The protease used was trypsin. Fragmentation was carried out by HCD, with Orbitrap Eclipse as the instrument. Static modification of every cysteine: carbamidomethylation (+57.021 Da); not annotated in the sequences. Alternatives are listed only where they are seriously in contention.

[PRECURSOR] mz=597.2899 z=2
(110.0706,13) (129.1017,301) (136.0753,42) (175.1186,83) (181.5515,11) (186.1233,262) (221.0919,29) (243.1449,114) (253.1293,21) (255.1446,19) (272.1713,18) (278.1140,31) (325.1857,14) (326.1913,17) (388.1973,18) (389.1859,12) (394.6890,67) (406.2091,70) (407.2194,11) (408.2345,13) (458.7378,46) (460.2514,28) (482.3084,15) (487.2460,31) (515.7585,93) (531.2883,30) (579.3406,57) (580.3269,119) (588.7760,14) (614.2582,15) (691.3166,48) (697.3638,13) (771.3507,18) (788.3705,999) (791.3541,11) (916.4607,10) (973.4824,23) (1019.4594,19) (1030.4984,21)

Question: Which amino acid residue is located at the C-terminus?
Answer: Arginine (R).

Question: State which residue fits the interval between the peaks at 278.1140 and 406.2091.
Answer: Between the peaks lies a gap of 128.0951, matching lysine (K), for which the residue mass is 128.0950.

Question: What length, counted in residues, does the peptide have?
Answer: 11 residues in total.

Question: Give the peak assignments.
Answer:
175.1186 → y1 +R
460.2514 → y4 +GLD
531.2883 → y5 +A
691.3166 → y6 +C
788.3705 → y7 +P
394.6890 → y7(2+)
916.4607 → y8 +K
458.7378 → y8(2+)
973.4824 → y9 +G
487.2460 → y9(2+)
1030.4984 → y10 +G
515.7585 → y10(2+)
221.0919 → b2 +YG
278.1140 → b3 +G
406.2091 → b4 +K
791.3541 → b8
1019.4594 → b10 +LD
771.3507 → y7-NH3
388.1973 → b4-H2O
389.1859 → b4-NH3
588.7760 → p-NH3(2+)
186.1233 → internal-GK
243.1449 → internal-GGK
614.2582 → internal-PCAGLD
136.0753 → Y immonium

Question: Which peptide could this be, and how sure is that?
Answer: YGGKPCAGLDR (prob. 99%)

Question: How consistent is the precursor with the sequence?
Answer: Calculation gives m/z 597.2902, hence an error of -0.5 ppm.